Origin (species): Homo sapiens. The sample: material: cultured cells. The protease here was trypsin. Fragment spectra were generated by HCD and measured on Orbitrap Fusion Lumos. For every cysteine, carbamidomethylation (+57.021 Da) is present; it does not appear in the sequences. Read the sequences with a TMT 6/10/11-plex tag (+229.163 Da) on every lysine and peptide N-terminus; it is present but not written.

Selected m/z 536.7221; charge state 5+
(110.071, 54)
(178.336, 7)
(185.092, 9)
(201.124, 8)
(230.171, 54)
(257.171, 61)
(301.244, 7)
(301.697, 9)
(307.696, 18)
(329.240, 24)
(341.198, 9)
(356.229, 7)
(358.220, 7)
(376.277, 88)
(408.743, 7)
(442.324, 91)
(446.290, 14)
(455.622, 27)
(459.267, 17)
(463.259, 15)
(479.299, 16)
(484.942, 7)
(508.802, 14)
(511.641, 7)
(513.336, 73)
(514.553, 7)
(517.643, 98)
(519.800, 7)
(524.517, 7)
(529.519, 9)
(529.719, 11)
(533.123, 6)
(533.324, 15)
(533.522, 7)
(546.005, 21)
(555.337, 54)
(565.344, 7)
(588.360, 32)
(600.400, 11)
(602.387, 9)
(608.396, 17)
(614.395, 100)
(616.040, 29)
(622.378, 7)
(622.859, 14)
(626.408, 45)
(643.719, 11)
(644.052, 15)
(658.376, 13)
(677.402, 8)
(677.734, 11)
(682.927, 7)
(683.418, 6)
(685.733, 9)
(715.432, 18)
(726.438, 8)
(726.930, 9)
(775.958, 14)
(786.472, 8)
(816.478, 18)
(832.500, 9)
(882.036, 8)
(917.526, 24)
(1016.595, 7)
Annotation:
| m/z | ion |
|---|---|
| 376.277 | y1 |
| 513.336 | y2 |
| 257.171 | y2^2 |
| 307.696 | y3^2 |
| 715.432 | y4 |
| 358.220 | y4^2 |
| 816.478 | y5 |
| 408.743 | y5^2 |
| 917.526 | y6 |
| 459.267 | y6^2 |
| 1016.595 | y7 |
| 508.802 | y7^2 |
| 565.344 | y8^2 |
| 622.859 | y9^2 |
| 658.376 | y10^2 |
| 484.942 | y11^3 |
| 329.240 | b1 |
| 442.324 | b2 |
| 626.408 | b4 |
| 682.927 | b8^2 |
| 455.622 | b8^3 |
| 479.299 | b9^3 |
| 775.958 | b10^2 |
| 517.643 | b10^3 |
| 832.500 | b11^2 |
| 555.337 | b11^3 |
| 882.036 | b12^2 |
| 588.360 | b12^3 |
| 608.396 | b4-H2O |
| 301.244 | a1 |
| 533.123 | parent-H2O^5 |
| 185.092 | PS internal |
| 201.124 | VT internal |
| 602.387 | PFK internal |
| 786.472 | PSPFK internal |
| 110.071 | imm. H |
| 230.171 | tag ion |
| 533.324 | parent-H2O^5 13C |
| 533.522 | parent-H2O^5 13C2 |
Putative peptide: VIPSPFKHADIVTTTTHK (high, 99%)
Molecular formula: C115[13C]12H206N27[15N]3O32
Mass error: +0.5 ppm
Backbone bonds with an ion: 14 of 17
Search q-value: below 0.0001
Source protein: Serine hydroxymethyltransferase, mitochondrial (SHMT2, P34897)